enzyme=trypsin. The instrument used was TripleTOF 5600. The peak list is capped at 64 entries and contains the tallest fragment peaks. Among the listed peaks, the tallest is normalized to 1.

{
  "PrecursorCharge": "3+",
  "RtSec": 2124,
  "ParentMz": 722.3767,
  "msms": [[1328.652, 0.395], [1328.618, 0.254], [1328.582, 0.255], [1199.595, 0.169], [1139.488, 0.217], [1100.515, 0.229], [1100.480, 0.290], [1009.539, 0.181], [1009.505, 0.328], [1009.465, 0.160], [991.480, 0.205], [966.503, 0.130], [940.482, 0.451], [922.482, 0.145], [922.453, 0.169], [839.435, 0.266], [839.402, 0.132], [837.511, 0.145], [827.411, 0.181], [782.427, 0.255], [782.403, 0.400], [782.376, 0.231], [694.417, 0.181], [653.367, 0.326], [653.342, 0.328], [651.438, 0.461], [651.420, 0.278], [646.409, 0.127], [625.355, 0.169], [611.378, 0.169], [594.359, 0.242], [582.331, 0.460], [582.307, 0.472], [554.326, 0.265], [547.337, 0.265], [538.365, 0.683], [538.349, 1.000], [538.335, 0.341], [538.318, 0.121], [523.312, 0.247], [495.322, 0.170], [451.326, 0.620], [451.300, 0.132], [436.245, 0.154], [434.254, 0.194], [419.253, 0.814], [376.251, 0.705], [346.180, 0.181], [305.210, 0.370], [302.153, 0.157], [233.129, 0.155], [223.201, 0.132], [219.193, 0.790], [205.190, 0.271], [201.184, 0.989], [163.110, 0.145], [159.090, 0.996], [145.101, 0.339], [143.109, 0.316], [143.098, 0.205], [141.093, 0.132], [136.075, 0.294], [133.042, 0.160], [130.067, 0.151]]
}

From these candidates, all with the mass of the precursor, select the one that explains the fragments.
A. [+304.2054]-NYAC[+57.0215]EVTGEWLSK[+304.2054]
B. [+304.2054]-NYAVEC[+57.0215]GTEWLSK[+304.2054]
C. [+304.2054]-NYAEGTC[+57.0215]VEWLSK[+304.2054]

The answer is C.

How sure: 99%
Ion assignments: 538.349 [y2] | 159.090 [immonium W] | 419.253 [b1] | 451.326 [y1] | 582.307 [b2] | 651.438 [y3] | 940.482 [b6] | 782.403 [b4] | 653.367 [b3] | 136.075 [immonium Y] | 839.435 [b5] | 554.326 [a2] | 1328.618 [b9] | 1100.515 [b7] | 625.355 [a3] | 922.453 [b6-H2O] | 1199.595 [b8] | 133.042 [immonium C(cam)] | 837.511 [y4]